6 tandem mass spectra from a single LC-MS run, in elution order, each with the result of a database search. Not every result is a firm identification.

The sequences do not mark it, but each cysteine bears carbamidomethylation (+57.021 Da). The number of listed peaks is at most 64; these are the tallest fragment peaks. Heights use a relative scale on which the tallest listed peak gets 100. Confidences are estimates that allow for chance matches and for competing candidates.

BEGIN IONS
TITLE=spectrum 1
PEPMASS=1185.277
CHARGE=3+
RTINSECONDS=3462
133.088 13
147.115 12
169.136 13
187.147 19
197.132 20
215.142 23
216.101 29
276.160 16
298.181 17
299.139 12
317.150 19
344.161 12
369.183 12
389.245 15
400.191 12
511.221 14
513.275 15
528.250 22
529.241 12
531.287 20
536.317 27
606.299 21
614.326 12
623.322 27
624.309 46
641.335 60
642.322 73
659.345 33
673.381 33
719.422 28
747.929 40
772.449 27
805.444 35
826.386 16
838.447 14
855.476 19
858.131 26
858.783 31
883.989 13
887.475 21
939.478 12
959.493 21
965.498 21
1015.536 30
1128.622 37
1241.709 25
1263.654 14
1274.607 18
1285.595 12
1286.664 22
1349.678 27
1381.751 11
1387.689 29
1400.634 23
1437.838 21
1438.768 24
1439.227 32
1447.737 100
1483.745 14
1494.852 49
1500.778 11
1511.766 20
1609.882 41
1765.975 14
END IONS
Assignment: LTTNTGAPVGDNQNTMTAGVN[+0.9840]GPVLLQDVHFIEK selected as M+1
Confidence in the match: very likely
Close rivals: none close
Share of listed intensity explained: 68%
Peak annotations:
mz,ion
147.12,y1
187.15,a2
197.13,b2-H2O
215.14,b2
216.10,int TN
276.16,y2
298.18,b3-H2O
299.14,int TTN-H2O
317.15,int TTN
344.16,int QNT
369.18,int PVGD
389.25,y3
513.28,b5-H2O
531.29,b5
536.32,y4
641.34,b7-H2O
642.32,b7-NH3
659.35,b7
673.38,y5
719.42,y12²⁺
747.93,y13²⁺
772.45,y6
805.44,y14²⁺
838.45,b9-NH3
855.48,b9
887.48,y7
1015.54,y8
1128.62,y9
1241.71,y10
1263.65,y23²⁺
1349.68,y25²⁺
1437.84,y12
1439.23,y27-NH3²⁺
1447.74,y27²⁺
1494.85,y13
1511.77,y29²⁺
1609.88,y14
1765.98,y16

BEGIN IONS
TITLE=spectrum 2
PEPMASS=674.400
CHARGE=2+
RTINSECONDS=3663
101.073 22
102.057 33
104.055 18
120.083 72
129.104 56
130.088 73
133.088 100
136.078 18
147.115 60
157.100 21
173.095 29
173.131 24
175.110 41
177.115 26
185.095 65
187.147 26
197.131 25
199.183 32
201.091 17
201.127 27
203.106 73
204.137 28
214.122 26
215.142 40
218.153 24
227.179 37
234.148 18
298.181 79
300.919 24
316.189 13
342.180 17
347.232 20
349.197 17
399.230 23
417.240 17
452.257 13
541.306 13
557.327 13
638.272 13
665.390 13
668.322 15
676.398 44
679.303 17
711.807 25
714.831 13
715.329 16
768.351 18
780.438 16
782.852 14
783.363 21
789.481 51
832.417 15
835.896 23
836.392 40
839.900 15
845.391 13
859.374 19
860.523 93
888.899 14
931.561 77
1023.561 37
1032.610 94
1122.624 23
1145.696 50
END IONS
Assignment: TTLTAAITT[+27.9949]VLSK
Confidence in the match: toss-up
Close rivals: TTLTAAIT[+27.9949]TVLSK (toss-up)
These differ only in where the modification sits.
Peak annotations under the best match:
mz,ion
129.10,y1-H2O
130.09,y1-NH3
147.12,y1
173.10,int TA
173.13,int LS-CO
175.11,a2
185.10,b2-H2O
187.15,int TL-CO
197.13,int TL-H2O
201.13,int LS
203.11,b2
215.14,int TL
234.15,y2
298.18,b3-H2O
316.19,b3
347.23,y3
399.23,b4-H2O
417.24,b4
541.31,b6-H2O
665.39,precursor-H2O²⁺
676.40,y6
789.48,y7
860.52,y8
931.56,y9
1032.61,y10
1145.70,y11

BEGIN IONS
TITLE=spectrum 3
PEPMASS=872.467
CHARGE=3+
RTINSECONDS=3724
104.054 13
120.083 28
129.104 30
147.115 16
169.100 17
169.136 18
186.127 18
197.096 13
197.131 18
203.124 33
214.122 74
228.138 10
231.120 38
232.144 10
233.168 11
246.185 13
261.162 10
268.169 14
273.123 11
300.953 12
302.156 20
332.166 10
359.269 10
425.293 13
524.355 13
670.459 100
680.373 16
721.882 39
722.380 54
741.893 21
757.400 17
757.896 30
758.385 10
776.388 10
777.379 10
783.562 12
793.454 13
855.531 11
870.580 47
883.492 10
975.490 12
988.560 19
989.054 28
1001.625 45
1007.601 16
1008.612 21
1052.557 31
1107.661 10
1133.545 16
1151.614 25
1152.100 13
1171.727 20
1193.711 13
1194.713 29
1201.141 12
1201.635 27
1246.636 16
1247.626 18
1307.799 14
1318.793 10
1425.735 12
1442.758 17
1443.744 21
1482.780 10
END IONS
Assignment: VNVDDN[-17.0265]PDTSKEFGIMSIPTLLVK
Confidence in the match: toss-up
Close rivals: none close
Peak annotations:
mz,ion
104.05,imm. M
120.08,imm. F
129.10,y1-H2O
147.12,y1
186.13,a2
197.10,b2-NH3
214.12,b2
246.19,y2
302.16,int GIM
332.17,int IMS
359.27,y3
524.36,int PTLLV
670.46,y6
870.58,y8
988.56,y18²⁺
989.05,y18²⁺+i
1001.63,y9
1152.10,y21²⁺
1171.73,y11
1201.64,y22²⁺
1318.79,y12

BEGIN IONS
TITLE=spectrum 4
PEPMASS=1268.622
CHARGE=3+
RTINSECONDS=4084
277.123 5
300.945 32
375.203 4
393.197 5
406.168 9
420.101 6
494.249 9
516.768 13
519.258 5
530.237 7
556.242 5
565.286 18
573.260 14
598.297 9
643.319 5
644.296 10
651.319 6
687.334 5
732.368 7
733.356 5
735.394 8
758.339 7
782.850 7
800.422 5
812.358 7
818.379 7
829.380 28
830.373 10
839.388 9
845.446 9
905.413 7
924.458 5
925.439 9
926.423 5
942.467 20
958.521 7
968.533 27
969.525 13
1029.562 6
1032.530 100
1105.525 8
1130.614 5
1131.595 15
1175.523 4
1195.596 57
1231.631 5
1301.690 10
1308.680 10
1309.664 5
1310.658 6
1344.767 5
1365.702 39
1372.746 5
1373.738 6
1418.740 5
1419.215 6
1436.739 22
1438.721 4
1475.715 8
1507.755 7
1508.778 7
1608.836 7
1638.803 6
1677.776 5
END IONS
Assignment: AEASDVANAIYDGTDAIMLSGETAAGLYPAEAVATM[+15.9949]AR selected as M+1
Confidence in the match: very likely
Close rivals: none close
Share of listed intensity explained: 64%
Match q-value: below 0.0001
Peak annotations:
mz,ion
393.20,y3
494.25,y4
516.77,y10²⁺
565.29,y5
573.26,b6
598.30,y11²⁺
644.30,b7
735.39,y7
758.34,b8
812.36,b9-NH3
829.38,b9
924.46,b10-H2O
925.44,b10-NH3
942.47,b10
968.53,y10-CH4SO
1032.53,y10
1105.53,b11
1131.60,y11-CH4SO
1195.60,y11
1308.68,y12
1365.70,y13
1372.75,y14-CH4SO
1373.74,y14-CH4SO+i
1418.74,y14-H2O
1436.74,y14
1608.84,y16
1677.78,b17

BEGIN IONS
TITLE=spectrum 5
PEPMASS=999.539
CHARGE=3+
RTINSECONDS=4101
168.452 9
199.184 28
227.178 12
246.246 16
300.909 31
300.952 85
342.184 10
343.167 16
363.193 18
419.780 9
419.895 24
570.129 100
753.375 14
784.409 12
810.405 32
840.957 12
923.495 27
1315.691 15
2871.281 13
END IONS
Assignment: IIAVDEKGNIVDGDQLMFIIGNYLSEK selected as M+2
Confidence in the match: very likely
Close rivals: none close
Share of listed intensity explained: 32%
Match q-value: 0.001
Peak annotations:
mz,ion
199.18,a2
227.18,b2
363.19,y3
753.38,y6
784.41,b15²⁺
810.41,y7
840.96,b16²⁺
923.50,y8

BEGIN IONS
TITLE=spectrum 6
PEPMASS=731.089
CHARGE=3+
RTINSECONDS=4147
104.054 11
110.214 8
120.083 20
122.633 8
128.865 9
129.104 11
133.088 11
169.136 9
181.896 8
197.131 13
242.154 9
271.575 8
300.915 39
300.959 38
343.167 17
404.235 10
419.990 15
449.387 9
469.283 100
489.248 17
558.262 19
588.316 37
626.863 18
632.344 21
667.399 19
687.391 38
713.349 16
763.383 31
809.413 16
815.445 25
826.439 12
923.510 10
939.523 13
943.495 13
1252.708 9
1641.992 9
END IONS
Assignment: IN[+0.9840]NIQEILPVLQQVVEQGR
Confidence in the match: toss-up
Close rivals: INN[+0.9840]IQEILPVLQQVVEQGR (toss-up)
These differ only in where the modification sits.
Peak annotations under the best match:
mz,ion
343.17,b3
469.28,int VLQQ
489.25,y4
588.32,y5
626.86,y11²⁺
687.39,y6
713.35,b6
809.41,b7-NH3
815.45,y7
826.44,b7
939.52,b8
943.50,y8
1252.71,y11

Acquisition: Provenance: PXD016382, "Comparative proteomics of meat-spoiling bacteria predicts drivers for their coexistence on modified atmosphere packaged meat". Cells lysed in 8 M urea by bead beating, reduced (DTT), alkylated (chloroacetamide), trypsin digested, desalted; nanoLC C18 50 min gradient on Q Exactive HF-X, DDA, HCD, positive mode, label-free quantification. Recorded for this sample: material: bacterial cells; medium: meat simulation medium; time: exponential growth phase. Peptides were generated by digestion with trypsin. Acquired on Q Exactive HF-X with HCD.